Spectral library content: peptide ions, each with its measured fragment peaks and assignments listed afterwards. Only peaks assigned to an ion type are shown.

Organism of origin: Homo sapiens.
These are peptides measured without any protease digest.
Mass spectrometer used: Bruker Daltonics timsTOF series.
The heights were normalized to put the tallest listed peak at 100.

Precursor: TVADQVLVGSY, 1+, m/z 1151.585
315.123;7 ADQ internal
387.188;9 b4
425.195;11 y4
456.243;9 DQVL internal
487.253;6 a5
497.234;22 b5-H2O
515.240;21 b5
538.287;11 y5
586.316;10 a6
596.298;69 b6-H2O
614.307;95 b6
637.351;5 y6
699.397;7 a7
709.383;100 b7-H2O
727.396;82 b7
808.452;98 b8-H2O
826.459;89 b8
865.465;13 b9-H2O
883.482;15 b9
952.509;9 b10-H2O
970.520;18 b10
1133.581;15 precursor-H2O
How sure: 99%

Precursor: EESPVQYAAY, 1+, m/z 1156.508
325.181;16 PVQ internal
363.165;8 QYA internal
412.215;7 SPVQ internal
434.198;8 QYAA internal
524.232;17 b5-H2O
542.247;18 b5
559.277;22 PVQYA internal
598.246;3 y5-NH3
615.271;36 y5
630.319;25 PVQYAA internal
642.309;4 a6
652.284;17 b6-H2O
670.296;42 b6
794.360;8 y7-NH3
805.374;7 a7
811.393;51 y7
815.353;50 b7-H2O
833.361;73 b7
876.402;4 a8
886.387;38 b8-H2O
887.378;8 b8-NH3
898.427;24 y8
904.399;100 b8
947.432;8 a9
957.429;16 b9-H2O
975.434;74 b9
1138.502;8 precursor-H2O
How sure: 99%